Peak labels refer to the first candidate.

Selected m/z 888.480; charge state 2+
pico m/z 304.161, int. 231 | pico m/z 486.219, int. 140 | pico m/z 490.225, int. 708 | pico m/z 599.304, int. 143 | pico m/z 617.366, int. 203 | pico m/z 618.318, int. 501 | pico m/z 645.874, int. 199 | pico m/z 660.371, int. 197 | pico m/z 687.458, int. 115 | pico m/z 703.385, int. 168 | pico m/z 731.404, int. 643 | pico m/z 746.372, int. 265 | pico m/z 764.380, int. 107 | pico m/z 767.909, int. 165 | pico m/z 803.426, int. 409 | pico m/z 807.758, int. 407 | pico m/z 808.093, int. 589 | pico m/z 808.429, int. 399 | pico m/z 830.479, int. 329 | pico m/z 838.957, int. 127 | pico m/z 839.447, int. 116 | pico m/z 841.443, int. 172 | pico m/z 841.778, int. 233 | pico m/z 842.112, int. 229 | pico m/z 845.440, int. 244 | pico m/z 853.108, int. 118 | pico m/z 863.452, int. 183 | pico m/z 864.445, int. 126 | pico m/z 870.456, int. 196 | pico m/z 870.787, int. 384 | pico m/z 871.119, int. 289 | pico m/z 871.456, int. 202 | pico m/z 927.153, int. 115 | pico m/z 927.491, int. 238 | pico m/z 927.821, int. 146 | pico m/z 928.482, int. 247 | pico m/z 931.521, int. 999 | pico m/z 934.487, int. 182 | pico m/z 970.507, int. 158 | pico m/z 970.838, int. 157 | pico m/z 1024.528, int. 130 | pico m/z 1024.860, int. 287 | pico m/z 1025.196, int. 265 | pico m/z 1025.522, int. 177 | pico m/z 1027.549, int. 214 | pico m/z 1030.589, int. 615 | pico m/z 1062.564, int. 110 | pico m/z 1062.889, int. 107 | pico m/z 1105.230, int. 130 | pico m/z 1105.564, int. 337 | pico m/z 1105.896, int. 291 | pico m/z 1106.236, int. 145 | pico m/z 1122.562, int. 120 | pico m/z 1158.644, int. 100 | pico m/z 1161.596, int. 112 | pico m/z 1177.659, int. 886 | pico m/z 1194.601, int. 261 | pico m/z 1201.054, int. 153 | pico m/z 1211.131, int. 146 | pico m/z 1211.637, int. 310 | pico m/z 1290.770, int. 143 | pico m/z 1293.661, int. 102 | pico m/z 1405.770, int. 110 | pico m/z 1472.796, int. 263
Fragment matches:
mz,ion
304.161,y2+
486.219,b5+
490.225,y4+
599.304,b6+
618.318,y5+
645.874,y11++
703.385,y12++
731.404,y6+
746.372,b7+
767.909,y13++
803.426,y14++
830.479,y7+
845.440,b8+
928.482,b9-H2O+
931.521,y8+
1027.549,b10-H2O+
1030.589,y9+
1158.644,b11+
1177.659,y10+
1405.770,y12+
1472.796,b14+
Ranked matches:
1. VAAEDIFVTVLKGQ[Deamidated]ER (0.98)
Calculated mass: 1774.9465 Da
Bonds covered: 12 of 15

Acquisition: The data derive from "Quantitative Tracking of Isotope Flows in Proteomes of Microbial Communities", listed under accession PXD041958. Experimental condition: organism: acid mine drainage microbial community; material: biofilm; time: time point 0; setting: laboratory bioreactor, 40 °C, aerobic. Digestion: trypsin. Spectra were recorded on LTQ Orbitrap Velos using CID fragmentation.